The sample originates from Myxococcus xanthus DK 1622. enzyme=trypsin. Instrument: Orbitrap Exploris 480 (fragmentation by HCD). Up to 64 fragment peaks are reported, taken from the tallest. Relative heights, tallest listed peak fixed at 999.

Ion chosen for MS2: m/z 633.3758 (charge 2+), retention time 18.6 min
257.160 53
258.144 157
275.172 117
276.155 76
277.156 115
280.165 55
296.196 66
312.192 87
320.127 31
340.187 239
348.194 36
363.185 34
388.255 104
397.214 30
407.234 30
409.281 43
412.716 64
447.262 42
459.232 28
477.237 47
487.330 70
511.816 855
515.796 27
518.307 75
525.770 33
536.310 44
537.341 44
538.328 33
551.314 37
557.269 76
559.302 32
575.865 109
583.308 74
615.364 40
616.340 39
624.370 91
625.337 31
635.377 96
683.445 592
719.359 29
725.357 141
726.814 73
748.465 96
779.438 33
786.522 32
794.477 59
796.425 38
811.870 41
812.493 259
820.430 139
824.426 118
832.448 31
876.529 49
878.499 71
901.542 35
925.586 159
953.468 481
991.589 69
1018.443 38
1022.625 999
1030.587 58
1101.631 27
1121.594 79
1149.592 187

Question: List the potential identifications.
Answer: DKPLEPVVIQK
Assignment confidence: 99%

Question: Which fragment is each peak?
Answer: 257.160 (y2-H2O), 258.144 (y2-NH3), 275.172 (y2), 296.196 (internal-PVV), 340.187 (internal-PLE), 388.255 (y3), 409.281 (internal-PVVI), 487.330 (y4), 511.816 (y9(2+)), 536.310 (internal-PLEPV), 537.341 (internal-PVVIQ), 551.314 (b10-H2O(2+)), 575.865 (y10(2+)), 583.308 (b5), 624.370 (precursor-H2O(2+)), 635.377 (internal-PLEPVV), 683.445 (y6), 779.438 (b7), 794.477 (y7-H2O), 812.493 (y7), 878.499 (b8), 991.589 (b9), 1022.625 (y9), 1101.631 (b10-H2O)
Likely co-fragmented peptide: REAAEPAVEPVP/2 at m/z 632.83, with 312.192 (y3), 557.269 (b5), 725.357 (b7), 824.426 (b8), 953.468 (b9), 1149.592 (b11)